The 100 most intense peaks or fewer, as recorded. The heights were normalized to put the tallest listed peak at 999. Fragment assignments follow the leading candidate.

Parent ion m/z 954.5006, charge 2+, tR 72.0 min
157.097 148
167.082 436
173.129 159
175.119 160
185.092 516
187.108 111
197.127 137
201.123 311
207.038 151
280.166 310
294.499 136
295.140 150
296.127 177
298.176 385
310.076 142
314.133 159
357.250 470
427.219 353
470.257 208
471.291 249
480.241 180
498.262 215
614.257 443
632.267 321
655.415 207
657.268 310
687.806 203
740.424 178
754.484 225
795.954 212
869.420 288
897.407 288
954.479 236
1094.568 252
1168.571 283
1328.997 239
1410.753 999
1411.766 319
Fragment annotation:
y3 357.250
y4 471.291
y6 655.415
y7 754.484
y13 1410.753
b2 185.092
b3 298.176
b4 427.219
b2-H2O 167.082
b3-H2O 280.166
b5-H2O 480.241
a2 157.097
internal-SL-CO 173.129
internal-SV 187.108
internal-SL 201.123
internal-PES 314.133
internal-PESVED 657.268
y13 M+1 1411.766
Suggested sequence: PSLEAPESVEDVLANPLK
Certainty: 90%
Next best: n/a
Modified residues: none | Calculated mass: 1906.9888 Da | Mass error: -1.1 ppm | Intensity explained: 57% | Cleavages seen: 8 of 17 | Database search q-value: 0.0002 | Protein match: Cytosolic Fe-S cluster assembly factor NBP35 (NBP35, A0A175W8U9) | Position in protein: 3-20 | Species: Madurella mycetomatis | Observed mass: 1906.987 Da | Termini: one end was not made by the enzyme

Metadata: Source organism: Madurella mycetomatis. The sample: strain: MM55; material: mycelia; treatment: iron limitation; time: 7 days; medium: iron-deplete yeast nitrogen base with glucose and glutamine, pH 6.5; extract: SDS lysate, FASP tryptic digest. Proteolysis was carried out with trypsin. Acquired on Q Exactive with HCD.